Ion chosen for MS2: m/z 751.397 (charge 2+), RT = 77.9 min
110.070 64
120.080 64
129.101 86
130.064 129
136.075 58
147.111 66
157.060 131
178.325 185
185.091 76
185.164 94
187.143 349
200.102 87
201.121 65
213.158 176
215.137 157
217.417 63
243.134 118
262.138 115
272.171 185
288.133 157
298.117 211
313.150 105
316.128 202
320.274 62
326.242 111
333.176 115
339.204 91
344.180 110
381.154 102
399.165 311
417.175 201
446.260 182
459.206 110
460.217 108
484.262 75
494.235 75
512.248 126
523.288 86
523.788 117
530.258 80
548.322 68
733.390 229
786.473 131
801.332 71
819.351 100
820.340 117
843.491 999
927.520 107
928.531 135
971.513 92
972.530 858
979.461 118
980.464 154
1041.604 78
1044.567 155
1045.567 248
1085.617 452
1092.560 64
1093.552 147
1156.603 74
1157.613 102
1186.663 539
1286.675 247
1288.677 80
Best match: EWTLEGGALVLADK
ID confidence: 0.99
Modifications: none | Bonds covered: 9 of 13 | Order not shown by the fragments: E1-W2, G7-V10
Fragment matches: 147.111 y1 | 262.138 y2 | 333.176 y3 | 446.260 y4 | 786.473 y8 | 843.491 y9 | 972.530 y10 | 1085.617 y11 | 1186.663 y12 | 316.128 b2 | 417.175 b3 | 530.258 b4 | 129.101 y1-H2O | 298.117 b2-H2O | 399.165 b3-H2O | 512.248 b4-H2O | 288.133 a2 | 185.164 int LV-CO | 187.143 int TL-CO | 213.158 int LV | 215.137 int TL | 243.134 int LE | 326.242 int LVL | 344.180 int TLE

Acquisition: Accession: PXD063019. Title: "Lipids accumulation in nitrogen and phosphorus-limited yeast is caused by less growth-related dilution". The study's record names Yarrowia lipolytica and Rhodotorula toruloides. The sample: strain: IFO0880; material: cells; method: label-free data-dependent acquisition, Orbitrap Fusion Lumos. The sample was digested using trypsin. The data were collected using HCD fragmentation.